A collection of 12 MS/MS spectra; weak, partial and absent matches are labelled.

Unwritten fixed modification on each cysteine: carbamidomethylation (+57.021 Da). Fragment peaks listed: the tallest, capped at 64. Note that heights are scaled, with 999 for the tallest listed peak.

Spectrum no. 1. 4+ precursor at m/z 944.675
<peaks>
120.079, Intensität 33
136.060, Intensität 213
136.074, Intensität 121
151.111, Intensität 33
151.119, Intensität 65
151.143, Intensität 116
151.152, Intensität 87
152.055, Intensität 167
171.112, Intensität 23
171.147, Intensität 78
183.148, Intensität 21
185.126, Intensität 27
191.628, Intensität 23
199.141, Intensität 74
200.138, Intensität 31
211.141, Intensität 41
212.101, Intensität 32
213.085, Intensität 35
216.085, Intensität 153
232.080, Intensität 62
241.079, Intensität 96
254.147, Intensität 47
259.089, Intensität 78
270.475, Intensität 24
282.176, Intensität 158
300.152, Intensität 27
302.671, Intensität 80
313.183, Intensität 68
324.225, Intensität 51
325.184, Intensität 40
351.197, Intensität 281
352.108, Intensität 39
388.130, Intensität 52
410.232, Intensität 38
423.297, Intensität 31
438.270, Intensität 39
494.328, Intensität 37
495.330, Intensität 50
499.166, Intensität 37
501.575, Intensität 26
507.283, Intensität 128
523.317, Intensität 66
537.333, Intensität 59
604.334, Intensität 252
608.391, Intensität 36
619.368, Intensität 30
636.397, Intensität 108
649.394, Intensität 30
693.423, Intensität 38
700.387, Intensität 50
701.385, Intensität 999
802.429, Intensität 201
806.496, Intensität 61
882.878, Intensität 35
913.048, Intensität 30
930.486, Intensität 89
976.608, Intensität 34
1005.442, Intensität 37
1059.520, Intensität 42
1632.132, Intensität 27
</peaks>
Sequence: VVNPLIGLLGEYGGDS[Phospho]DYEEEEEEEQTPPPQPR[Label:13C(6)15N(4)]
ID confidence: fairly high
Alternatives: n/a
Monoisotopic mass: 3774.6701 Da
Fragment annotation: 185.126 = y1; 282.176 = y2; 507.283 = y4; 254.147 = y4²⁺; 604.334 = y5; 302.671 = y5²⁺; 701.385 = y6; 351.197 = y6²⁺; 802.429 = y7; 930.486 = y8; 1059.520 = y9; 199.141 = b2; 313.183 = b3; 410.232 = b4; 523.317 = b5; 636.397 = b6; 693.423 = b7; 806.496 = b8; 976.608 = b10; 619.368 = b6-NH3; 171.147 = a2; 171.112 = internal IG; 183.148 = internal PL-CO; 211.141 = internal PL; 212.101 = internal NP; 241.079 = internal EE-H2O; 259.089 = internal EE; 300.152 = internal LGE; 324.225 = internal PLI; 325.184 = internal NPL; 388.130 = internal EEE; 438.270 = internal NPLI; 494.328 = internal PLIGL; 136.074 = imm Y

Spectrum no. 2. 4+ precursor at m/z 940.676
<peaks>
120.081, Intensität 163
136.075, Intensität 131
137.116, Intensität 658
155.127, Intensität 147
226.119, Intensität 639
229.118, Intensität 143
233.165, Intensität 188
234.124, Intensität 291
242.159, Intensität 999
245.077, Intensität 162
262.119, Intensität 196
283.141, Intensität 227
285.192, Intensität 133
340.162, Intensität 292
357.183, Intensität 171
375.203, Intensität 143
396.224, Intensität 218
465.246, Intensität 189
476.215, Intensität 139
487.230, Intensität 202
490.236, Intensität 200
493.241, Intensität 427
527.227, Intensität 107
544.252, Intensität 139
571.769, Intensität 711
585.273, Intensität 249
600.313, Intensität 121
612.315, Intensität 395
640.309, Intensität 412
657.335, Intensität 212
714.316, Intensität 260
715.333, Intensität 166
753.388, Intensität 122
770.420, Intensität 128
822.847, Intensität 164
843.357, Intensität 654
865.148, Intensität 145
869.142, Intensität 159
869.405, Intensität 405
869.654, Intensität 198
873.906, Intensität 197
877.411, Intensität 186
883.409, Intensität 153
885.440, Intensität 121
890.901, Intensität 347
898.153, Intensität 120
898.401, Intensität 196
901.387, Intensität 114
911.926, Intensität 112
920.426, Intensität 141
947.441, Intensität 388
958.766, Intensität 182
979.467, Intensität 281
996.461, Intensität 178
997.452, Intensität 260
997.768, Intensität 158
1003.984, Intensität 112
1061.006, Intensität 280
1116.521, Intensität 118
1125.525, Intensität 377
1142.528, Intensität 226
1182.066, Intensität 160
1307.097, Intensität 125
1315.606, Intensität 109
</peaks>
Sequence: LGPQNFIDETS[Phospho]DIENLLK[Label:13C(6)15N(2)]EEEDYK[Label:13C(6)15N(2)]EENNDSK[Label:13C(6)15N(2)]
ID confidence: medium
Alternatives: LGPQNFIDET[Phospho]SDIENLLK[Label:13C(6)15N(2)]EEEDYK[Label:13C(6)15N(2)]EENNDSK[Label:13C(6)15N(2)] (very low)
Same sequence; the site is what is uncertain.
Fragment annotation for the leading candidate: 155.127 = y1; 242.159 = y2; 357.183 = y3; 585.273 = y5; 714.316 = y6; 843.357 = y7; 979.467 = y8; 490.236 = y8²⁺; 1142.528 = y9; 571.769 = y9²⁺; 822.847 = y13²⁺; 890.901 = y14²⁺; 947.441 = y15²⁺; 1003.984 = y16²⁺; 1061.006 = y17²⁺; 1125.525 = y18²⁺; 1182.066 = y19²⁺; 898.153 = y29⁴⁺; 396.224 = b4; 657.335 = b6; 770.420 = b7; 885.440 = b8; 137.116 = y1-H2O; 340.162 = y3-NH3; 1116.521 = y18-H2O²⁺; 493.241 = b5-NH3; 640.309 = b6-NH3; 753.388 = b7-NH3; 226.119 = internal PQ; 229.118 = internal ID; 234.124 = internal NF-CO; 245.077 = internal DE; 262.119 = internal NF; 283.141 = internal GPQ; 375.203 = internal NFI; 487.230 = internal PQNF; 544.252 = internal EDYK[Label:13C(6)15N(2)]; 600.313 = internal PQNFI; 715.333 = internal PQNFID; 120.081 = imm F; 136.075 = imm Y; 898.401 = y29⁴⁺ iso1

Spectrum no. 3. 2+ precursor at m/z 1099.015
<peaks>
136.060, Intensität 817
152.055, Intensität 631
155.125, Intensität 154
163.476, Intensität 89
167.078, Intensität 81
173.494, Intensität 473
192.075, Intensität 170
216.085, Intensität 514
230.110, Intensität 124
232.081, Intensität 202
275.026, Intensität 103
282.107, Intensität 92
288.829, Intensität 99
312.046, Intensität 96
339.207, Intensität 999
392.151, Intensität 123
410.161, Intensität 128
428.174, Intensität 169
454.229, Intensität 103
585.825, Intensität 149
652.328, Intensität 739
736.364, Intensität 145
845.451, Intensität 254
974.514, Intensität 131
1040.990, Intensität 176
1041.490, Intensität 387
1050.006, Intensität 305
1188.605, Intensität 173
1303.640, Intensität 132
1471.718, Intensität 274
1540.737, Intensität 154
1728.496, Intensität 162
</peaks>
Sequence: ESTQLS[Phospho]PADLTEGK[Label:13C(6)15N(2)]PTDPSK[Label:13C(6)15N(2)]
ID confidence: fairly high
Alternatives: ES[Phospho]TQLSPADLTEGK[Label:13C(6)15N(2)]PTDPSK[Label:13C(6)15N(2)] (very low)
Same sequence; the site is what is uncertain.
Monoisotopic mass: 2196.0170 Da
Fragment annotation for the leading candidate: 155.125 = y1; 339.207 = y3; 454.229 = y4; 652.328 = y6; 845.451 = y8; 974.514 = y9; 1188.605 = y11; 1303.640 = y12; 1471.718 = y14; 736.364 = y14²⁺; 585.825 = y11-H2O²⁺; 1540.737 = y15-H3PO4; 428.174 = b4-H2O; 1050.006 = precursor-H3PO4²⁺; 230.110 = internal TQ

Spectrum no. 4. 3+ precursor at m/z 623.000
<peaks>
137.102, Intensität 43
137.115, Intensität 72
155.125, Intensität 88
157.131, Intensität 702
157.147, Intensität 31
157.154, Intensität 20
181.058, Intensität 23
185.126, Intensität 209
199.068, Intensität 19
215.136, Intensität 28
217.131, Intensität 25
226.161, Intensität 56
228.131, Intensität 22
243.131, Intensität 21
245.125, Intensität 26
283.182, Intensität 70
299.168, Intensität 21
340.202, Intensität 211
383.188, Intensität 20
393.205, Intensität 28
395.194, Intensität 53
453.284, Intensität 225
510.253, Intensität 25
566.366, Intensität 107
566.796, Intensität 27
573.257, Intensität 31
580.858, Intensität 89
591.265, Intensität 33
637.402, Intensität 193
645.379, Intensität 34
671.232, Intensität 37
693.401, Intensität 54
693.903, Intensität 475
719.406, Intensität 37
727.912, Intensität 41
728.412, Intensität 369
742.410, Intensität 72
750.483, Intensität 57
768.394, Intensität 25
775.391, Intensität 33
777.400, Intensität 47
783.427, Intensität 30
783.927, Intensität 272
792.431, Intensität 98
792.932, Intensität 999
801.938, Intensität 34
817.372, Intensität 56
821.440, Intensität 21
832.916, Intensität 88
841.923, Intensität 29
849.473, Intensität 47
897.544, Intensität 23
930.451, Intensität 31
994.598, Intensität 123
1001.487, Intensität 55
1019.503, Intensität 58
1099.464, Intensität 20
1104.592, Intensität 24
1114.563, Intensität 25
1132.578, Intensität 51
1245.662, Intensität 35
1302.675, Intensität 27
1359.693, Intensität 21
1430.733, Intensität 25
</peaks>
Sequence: ALES[Phospho]PER[Label:13C(6)15N(4)]PFLAILGGAK[Label:13C(6)15N(2)]
ID confidence: high
Alternatives: n/a
Monoisotopic mass: 1865.9771 Da
Fragment annotation: 155.125 = y1; 226.161 = y2; 283.182 = y3; 340.202 = y4; 453.284 = y5; 566.366 = y6; 637.402 = y7; 750.483 = y8; 897.544 = y9; 994.598 = y10; 580.858 = y11²⁺; 645.379 = y12²⁺; 693.903 = y13²⁺; 777.400 = y14²⁺; 841.923 = y15²⁺; 185.126 = b2; 137.115 = y1-H2O; 728.412 = y14-H3PO4²⁺; 768.394 = y14-H2O²⁺; 792.932 = y15-H3PO4²⁺; 832.916 = y15-H2O²⁺; 849.473 = y16-H3PO4²⁺; 383.188 = b4-H3PO4; 775.391 = b7-H3PO4; 1019.503 = b9-H3PO4; 1099.464 = b9-H2O; 510.253 = b9-H3PO4²⁺; 1132.578 = b10-H3PO4; 566.796 = b10-H3PO4²⁺; 157.131 = a2; 215.136 = internal LE-CO; 217.131 = internal PF-CO; 228.131 = internal LGG; 243.131 = internal LE; 245.125 = internal PF; 299.168 = internal LGGA; 393.205 = internal PER[Label:13C(6)15N(4)]

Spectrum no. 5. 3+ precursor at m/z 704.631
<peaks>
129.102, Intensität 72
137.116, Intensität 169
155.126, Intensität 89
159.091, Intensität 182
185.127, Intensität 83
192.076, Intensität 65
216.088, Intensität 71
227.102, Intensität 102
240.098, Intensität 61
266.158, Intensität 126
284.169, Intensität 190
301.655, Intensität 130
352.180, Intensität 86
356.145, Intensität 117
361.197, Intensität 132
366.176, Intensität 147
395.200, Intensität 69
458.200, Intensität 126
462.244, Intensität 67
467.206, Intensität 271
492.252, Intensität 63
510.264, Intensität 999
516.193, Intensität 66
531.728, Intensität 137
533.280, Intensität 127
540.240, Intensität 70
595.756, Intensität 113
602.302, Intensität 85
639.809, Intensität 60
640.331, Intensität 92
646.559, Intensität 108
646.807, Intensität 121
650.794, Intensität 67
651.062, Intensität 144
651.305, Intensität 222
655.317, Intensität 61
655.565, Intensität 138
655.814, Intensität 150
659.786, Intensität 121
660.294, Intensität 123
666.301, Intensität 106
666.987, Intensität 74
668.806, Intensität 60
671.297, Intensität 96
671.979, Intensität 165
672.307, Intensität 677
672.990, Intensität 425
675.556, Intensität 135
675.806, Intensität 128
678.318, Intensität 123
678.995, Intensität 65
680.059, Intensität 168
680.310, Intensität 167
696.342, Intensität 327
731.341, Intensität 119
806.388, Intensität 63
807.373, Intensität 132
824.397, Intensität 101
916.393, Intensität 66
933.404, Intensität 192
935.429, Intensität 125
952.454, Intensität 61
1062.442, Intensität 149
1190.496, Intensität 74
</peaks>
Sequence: R[Label:13C(6)15N(4)]GHTAS[Phospho]ESDEQQWPEEK[Label:13C(6)15N(2)]
ID confidence: fairly high
Alternatives: n/a
Monoisotopic mass: 2110.8712 Da
Fragment annotation: 155.126 = y1; 284.169 = y2; 510.264 = y4; 696.342 = y5; 824.397 = y6; 952.454 = y7; 361.197 = b3; 462.244 = b4; 533.280 = b5; 516.193 = b9²⁺; 137.116 = y1-H2O; 266.158 = y2-H2O; 395.200 = y3-H2O; 492.252 = y4-H2O; 806.388 = y6-H2O; 807.373 = y6-NH3; 935.429 = y7-NH3; 602.302 = b6-H3PO4; 301.655 = b6-H3PO4²⁺; 731.341 = b7-H3PO4; 366.176 = b7-H3PO4²⁺; 933.404 = b9-H3PO4; 467.206 = b9-H3PO4²⁺; 1062.442 = b10-H3PO4; 531.728 = b10-H3PO4²⁺; 1190.496 = b11-H3PO4; 595.756 = b11-H3PO4²⁺; 659.786 = b12-H3PO4²⁺; 227.102 = internal PE; 356.145 = internal PEE; 159.091 = imm W; 660.294 = b12-H3PO4²⁺ iso1

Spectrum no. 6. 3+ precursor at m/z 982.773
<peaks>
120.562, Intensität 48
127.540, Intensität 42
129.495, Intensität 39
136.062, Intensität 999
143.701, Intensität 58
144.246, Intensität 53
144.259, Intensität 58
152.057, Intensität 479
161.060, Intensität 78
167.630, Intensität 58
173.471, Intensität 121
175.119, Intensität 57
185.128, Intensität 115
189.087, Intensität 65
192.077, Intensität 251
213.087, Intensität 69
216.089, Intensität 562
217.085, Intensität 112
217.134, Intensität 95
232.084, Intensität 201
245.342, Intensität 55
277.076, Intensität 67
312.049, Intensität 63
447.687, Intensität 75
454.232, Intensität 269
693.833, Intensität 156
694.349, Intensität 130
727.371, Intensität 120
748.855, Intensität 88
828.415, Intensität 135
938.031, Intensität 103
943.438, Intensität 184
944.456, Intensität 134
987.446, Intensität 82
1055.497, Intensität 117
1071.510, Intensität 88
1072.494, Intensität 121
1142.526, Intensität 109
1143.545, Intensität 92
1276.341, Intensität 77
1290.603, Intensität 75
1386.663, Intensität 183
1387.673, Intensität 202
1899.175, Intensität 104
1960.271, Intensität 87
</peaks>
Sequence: unidentified

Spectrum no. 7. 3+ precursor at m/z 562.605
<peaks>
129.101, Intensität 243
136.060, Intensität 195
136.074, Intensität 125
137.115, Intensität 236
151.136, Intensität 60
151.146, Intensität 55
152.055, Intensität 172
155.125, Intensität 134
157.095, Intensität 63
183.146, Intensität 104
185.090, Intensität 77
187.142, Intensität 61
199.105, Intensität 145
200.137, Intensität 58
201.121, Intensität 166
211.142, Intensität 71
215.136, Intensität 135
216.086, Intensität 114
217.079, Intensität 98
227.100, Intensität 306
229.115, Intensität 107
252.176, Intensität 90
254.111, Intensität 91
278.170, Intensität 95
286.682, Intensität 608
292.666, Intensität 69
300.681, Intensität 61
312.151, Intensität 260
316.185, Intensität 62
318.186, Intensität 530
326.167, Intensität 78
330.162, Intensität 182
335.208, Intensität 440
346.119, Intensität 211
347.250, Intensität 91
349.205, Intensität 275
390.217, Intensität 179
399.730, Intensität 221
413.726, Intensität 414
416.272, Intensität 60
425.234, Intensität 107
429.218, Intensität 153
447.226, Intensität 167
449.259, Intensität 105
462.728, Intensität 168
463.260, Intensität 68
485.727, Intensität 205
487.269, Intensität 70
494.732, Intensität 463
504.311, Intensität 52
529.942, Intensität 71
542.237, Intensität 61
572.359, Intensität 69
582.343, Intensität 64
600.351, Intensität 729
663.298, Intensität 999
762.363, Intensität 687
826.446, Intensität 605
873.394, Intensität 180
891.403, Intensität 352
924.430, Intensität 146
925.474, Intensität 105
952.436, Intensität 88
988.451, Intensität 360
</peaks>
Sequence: S[Phospho]PSK[Label:13C(6)15N(2)]PLPEVTDEYK[Label:13C(6)15N(2)]
ID confidence: medium
Alternatives: SPS[Phospho]K[Label:13C(6)15N(2)]PLPEVTDEYK[Label:13C(6)15N(2)] (very low)
Same sequence; the site is what is uncertain.
Fragment annotation for the leading candidate: 155.125 = y1; 318.186 = y2; 447.226 = y3; 663.298 = y5; 762.363 = y6; 891.403 = y7; 988.451 = y8; 494.732 = y8²⁺; 137.115 = y1-H2O; 429.218 = y3-H2O; 873.394 = y7-H2O; 485.727 = y8-H2O²⁺; 254.111 = b3-H3PO4; 390.217 = b4-H3PO4; 487.269 = b5-H3PO4; 600.351 = b6-H3PO4; 300.681 = b6-H3PO4²⁺; 349.205 = b7-H3PO4²⁺; 826.446 = b8-H3PO4; 413.726 = b8-H3PO4²⁺; 463.260 = b9-H3PO4²⁺; 529.942 = precursor-H3PO4³⁺; 157.095 = internal PS-CO; 183.146 = internal PL-CO; 185.090 = internal PS; 199.105 = internal PE-CO; 201.121 = internal VT; 211.142 = internal PL; 217.079 = internal TD; 227.100 = internal PE; 229.115 = internal EV; 312.151 = internal EVT-H2O; 326.167 = internal PEV; 330.162 = internal EVT; 346.119 = internal TDE; 347.250 = internal K[Label:13C(6)15N(2)]PL; 542.237 = internal PEVTD; 136.074 = imm Y

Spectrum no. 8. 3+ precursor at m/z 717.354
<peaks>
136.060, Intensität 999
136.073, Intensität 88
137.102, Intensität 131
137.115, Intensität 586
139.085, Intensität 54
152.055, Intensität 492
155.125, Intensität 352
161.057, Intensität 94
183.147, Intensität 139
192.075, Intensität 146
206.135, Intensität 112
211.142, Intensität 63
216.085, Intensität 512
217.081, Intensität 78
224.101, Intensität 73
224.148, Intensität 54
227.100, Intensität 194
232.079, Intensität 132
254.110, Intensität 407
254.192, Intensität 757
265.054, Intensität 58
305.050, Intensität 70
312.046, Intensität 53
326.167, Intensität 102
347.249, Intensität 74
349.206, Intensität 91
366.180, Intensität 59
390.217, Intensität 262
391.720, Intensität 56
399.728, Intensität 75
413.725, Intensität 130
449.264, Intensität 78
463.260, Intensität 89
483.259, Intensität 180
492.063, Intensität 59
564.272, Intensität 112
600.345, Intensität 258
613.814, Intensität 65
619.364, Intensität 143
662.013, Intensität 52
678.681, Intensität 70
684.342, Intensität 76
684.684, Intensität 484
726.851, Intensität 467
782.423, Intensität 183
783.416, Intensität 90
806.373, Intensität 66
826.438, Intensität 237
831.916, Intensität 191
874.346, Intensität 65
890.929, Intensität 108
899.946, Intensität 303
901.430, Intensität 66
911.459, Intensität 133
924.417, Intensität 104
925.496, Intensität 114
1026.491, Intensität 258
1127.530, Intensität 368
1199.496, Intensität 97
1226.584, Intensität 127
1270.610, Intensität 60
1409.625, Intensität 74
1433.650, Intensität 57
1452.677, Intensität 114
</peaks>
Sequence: S[Phospho]PSK[Label:13C(6)15N(2)]PLPEVTDEYK[Label:13C(6)15N(2)]NDVK[Label:13C(6)15N(2)]
ID confidence: fairly high
Alternatives: n/a
Monoisotopic mass: 2149.0406 Da
Fragment annotation: 155.125 = y1; 254.192 = y2; 483.259 = y4; 619.364 = y5; 782.423 = y6; 391.720 = y6²⁺; 911.459 = y7; 1026.491 = y8; 1127.530 = y9; 564.272 = y9²⁺; 1226.584 = y10; 613.814 = y10²⁺; 1452.677 = y12; 726.851 = y12²⁺; 831.916 = y14²⁺; 265.054 = b2; 924.417 = b8; 137.115 = y1-H2O; 254.110 = b3-H3PO4; 390.217 = b4-H3PO4; 600.345 = b6-H3PO4; 349.206 = b7-H3PO4²⁺; 826.438 = b8-H3PO4; 413.725 = b8-H3PO4²⁺; 925.496 = b9-H3PO4; 463.260 = b9-H3PO4²⁺; 1270.610 = b12-H3PO4; 899.946 = b16-H3PO4²⁺; 684.684 = precursor-H3PO4³⁺; 183.147 = internal PL-CO; 206.135 = internal SK[Label:13C(6)15N(2)]-H2O; 211.142 = internal PL; 217.081 = internal TD; 224.148 = internal SK[Label:13C(6)15N(2)]; 227.100 = internal PE; 326.167 = internal PEV; 347.249 = internal K[Label:13C(6)15N(2)]PL; 366.180 = internal K[Label:13C(6)15N(2)]ND; 136.073 = imm Y; 783.416 = y6 iso1

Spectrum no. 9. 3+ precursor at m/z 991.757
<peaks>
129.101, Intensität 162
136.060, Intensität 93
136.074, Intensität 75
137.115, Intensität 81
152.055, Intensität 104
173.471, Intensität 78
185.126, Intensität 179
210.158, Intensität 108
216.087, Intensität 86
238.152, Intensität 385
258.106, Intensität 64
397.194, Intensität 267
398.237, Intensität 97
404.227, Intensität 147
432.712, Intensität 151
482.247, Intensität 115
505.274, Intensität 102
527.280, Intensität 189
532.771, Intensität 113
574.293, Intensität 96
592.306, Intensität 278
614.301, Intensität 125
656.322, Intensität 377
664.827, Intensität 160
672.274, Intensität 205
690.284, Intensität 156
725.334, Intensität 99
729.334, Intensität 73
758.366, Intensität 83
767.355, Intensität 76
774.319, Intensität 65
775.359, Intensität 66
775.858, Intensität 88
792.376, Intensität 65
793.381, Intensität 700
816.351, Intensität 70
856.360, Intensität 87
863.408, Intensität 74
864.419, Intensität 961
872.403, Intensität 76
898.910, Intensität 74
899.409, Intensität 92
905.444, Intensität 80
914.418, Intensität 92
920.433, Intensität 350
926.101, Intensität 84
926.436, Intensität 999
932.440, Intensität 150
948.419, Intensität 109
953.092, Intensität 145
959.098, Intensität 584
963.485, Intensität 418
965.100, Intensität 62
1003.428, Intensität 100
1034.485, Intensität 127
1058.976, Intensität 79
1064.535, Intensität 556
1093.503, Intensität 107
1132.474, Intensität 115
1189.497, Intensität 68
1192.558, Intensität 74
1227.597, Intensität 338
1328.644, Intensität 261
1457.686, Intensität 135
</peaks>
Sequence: R[Label:13C(6)15N(4)]APS[Phospho]TSPS[Phospho]FEGTQETYTVAHEENVR[Label:13C(6)15N(4)]
ID confidence: low
Alternatives: R[Label:13C(6)15N(4)]APSTS[Phospho]PS[Phospho]FEGTQETYTVAHEENVR[Label:13C(6)15N(4)] (low)
Same sequence; the site is what is uncertain.
Fragment annotation for the leading candidate: 185.126 = y1; 398.237 = y3; 527.280 = y4; 656.322 = y5; 793.381 = y6; 397.194 = y6²⁺; 864.419 = y7; 432.712 = y7²⁺; 963.485 = y8; 482.247 = y8²⁺; 1064.535 = y9; 532.771 = y9²⁺; 1227.597 = y10; 614.301 = y10²⁺; 1328.644 = y11; 664.827 = y11²⁺; 1457.686 = y12; 872.403 = y15²⁺; 238.152 = b2; 690.284 = b6; 863.408 = y15-H2O²⁺; 1093.503 = y19-H3PO4²⁺; 404.227 = b4-H3PO4; 505.274 = b5-H3PO4; 592.306 = b6-H3PO4; 672.274 = b6-H2O; 856.360 = b8-H3PO4; 1003.428 = b9-H3PO4; 1132.474 = b10-H3PO4; 1189.497 = b11-H3PO4; 774.319 = b14-H3PO4²⁺; 210.158 = a2; 959.098 = precursor-H3PO4³⁺; 258.106 = internal QE; 136.074 = imm Y

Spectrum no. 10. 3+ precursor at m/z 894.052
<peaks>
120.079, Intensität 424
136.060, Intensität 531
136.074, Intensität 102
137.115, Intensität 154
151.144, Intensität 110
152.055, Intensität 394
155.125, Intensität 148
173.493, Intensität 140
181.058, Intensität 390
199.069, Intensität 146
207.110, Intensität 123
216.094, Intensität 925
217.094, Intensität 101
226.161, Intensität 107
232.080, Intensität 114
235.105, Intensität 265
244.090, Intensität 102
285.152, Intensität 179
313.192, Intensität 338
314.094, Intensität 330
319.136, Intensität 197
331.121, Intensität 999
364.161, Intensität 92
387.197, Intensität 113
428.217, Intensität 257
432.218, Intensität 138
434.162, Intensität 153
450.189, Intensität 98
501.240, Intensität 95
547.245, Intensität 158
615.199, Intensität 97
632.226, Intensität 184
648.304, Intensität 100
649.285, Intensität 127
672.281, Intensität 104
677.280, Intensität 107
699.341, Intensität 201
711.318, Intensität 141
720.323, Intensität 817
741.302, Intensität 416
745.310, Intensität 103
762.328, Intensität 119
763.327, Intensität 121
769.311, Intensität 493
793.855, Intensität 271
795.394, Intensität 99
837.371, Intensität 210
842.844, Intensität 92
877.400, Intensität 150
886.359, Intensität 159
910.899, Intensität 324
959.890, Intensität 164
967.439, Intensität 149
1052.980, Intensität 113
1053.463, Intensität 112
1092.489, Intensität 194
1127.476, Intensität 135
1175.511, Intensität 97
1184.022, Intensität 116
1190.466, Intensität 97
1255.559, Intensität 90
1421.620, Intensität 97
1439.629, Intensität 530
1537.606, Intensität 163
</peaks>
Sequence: SQDFGNLFSFPSYSQK[Label:13C(6)15N(2)]S[Phospho]EDDSAK[Label:13C(6)15N(2)]
ID confidence: high
Alternatives: n/a
Monoisotopic mass: 2679.1349 Da
Fragment annotation: 155.125 = y1; 226.161 = y2; 313.192 = y3; 428.217 = y4; 672.281 = y6; 1190.466 = y10; 677.280 = y11²⁺; 1537.606 = y13; 769.311 = y13²⁺; 842.844 = y14²⁺; 886.359 = y15²⁺; 959.890 = y16²⁺; 1175.511 = y20²⁺; 216.094 = b2; 331.121 = b3; 762.328 = b7; 137.115 = y1-H2O; 741.302 = y7-H3PO4; 877.400 = y8-H3PO4; 1092.489 = y10-H3PO4; 1255.559 = y11-H3PO4; 1439.629 = y13-H3PO4; 720.323 = y13-H3PO4²⁺; 793.855 = y14-H3PO4²⁺; 837.371 = y15-H3PO4²⁺; 910.899 = y16-H3PO4²⁺; 967.439 = y17-H3PO4²⁺; 1052.980 = y19-H3PO4²⁺; 1184.022 = y21-H3PO4²⁺; 199.069 = b2-NH3; 314.094 = b3-NH3; 632.226 = b6-NH3; 745.310 = b7-NH3; 207.110 = internal FS-CO; 217.094 = internal FS-H2O; 235.105 = internal FS; 244.090 = internal QD; 285.152 = internal GNL; 319.136 = internal FGN; 432.218 = internal FGNL; 434.162 = internal DFGN; 699.341 = internal PSYSQK[Label:13C(6)15N(2)]; 120.079 = imm F; 136.074 = imm Y

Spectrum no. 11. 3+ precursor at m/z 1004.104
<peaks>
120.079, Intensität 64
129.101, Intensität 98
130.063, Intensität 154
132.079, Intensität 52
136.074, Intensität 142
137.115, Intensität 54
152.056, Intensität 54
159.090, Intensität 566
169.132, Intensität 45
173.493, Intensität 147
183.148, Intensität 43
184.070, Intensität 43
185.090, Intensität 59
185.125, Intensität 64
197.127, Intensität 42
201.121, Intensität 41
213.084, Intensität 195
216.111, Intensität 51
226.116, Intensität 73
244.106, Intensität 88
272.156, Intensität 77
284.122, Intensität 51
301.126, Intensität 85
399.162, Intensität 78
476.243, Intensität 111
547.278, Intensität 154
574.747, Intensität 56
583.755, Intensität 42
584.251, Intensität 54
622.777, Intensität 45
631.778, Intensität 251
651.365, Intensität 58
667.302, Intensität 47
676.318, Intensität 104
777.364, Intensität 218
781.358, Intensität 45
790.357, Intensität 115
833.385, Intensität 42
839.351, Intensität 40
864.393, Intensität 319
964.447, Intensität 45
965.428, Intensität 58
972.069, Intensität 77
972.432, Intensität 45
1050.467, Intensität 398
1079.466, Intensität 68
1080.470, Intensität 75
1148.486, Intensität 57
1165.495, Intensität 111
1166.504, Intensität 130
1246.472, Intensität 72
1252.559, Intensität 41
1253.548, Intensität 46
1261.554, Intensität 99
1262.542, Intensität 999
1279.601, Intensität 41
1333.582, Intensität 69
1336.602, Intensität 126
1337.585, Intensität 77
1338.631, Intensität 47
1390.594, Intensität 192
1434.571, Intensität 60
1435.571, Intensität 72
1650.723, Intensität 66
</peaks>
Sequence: LER[Label:13C(6)15N(4)]LES[Phospho]EDDSLGWGAPDWSTEAGFSR[Label:13C(6)15N(4)]
ID confidence: fairly high
Alternatives: n/a
Monoisotopic mass: 3009.2933 Da
Fragment annotation: 185.125 = y1; 272.156 = y2; 476.243 = y4; 547.278 = y5; 676.318 = y6; 777.364 = y7; 864.393 = y8; 1050.467 = y9; 1165.495 = y10; 1262.542 = y11; 631.778 = y11²⁺; 1333.582 = y12; 667.302 = y12²⁺; 1390.594 = y13; 651.365 = b5; 1434.571 = b12; 839.351 = b14²⁺; 1148.486 = y10-NH3; 574.747 = y10-NH3²⁺; 622.777 = y11-H2O²⁺; 964.447 = b8-H3PO4; 1079.466 = b9-H3PO4; 1166.504 = b10-H3PO4; 1246.472 = b10-H2O; 583.755 = b10-H3PO4²⁺; 1279.601 = b11-H3PO4; 1336.602 = b12-H3PO4; 790.357 = b14-H3PO4²⁺; 1650.723 = b15-H3PO4; 185.090 = internal PD-CO; 201.121 = internal SL; 213.084 = internal PD; 216.111 = internal GW-CO; 226.116 = internal GAP; 244.106 = internal GW; 284.122 = internal APD; 301.126 = internal GWG; 399.162 = internal PDW; 120.079 = imm F; 159.090 = imm W; 584.251 = b10-H3PO4²⁺ iso1; 1080.470 = b9-H3PO4 iso1; 1337.585 = b12-H3PO4 iso1; 1435.571 = b12 iso1

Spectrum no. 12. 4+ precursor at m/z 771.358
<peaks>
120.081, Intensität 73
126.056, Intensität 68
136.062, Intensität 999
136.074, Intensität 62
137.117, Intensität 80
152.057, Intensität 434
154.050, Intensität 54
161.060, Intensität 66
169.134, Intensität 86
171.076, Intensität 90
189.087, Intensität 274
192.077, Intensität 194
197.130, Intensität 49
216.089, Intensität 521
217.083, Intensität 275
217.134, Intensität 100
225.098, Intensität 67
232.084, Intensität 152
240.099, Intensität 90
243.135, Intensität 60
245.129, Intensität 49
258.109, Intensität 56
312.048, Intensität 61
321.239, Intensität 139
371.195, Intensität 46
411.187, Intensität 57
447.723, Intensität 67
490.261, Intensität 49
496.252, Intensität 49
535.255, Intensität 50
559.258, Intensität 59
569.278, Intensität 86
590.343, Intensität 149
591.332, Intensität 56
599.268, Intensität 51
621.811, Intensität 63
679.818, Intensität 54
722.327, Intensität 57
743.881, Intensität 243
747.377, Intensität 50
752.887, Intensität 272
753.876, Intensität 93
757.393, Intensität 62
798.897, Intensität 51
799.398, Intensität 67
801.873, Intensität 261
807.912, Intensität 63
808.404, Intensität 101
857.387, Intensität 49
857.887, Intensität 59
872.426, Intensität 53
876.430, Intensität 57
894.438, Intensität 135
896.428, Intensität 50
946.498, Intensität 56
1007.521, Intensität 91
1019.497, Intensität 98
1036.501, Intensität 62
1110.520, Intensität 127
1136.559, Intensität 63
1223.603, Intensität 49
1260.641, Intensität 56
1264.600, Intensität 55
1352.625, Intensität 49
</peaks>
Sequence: unassigned

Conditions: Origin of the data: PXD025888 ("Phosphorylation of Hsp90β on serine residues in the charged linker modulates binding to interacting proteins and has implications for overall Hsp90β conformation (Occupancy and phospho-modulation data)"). The sample is from Homo sapiens. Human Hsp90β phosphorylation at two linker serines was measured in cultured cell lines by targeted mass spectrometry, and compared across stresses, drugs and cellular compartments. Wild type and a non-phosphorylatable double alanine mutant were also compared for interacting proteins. Acquisition instrument: Orbitrap Fusion.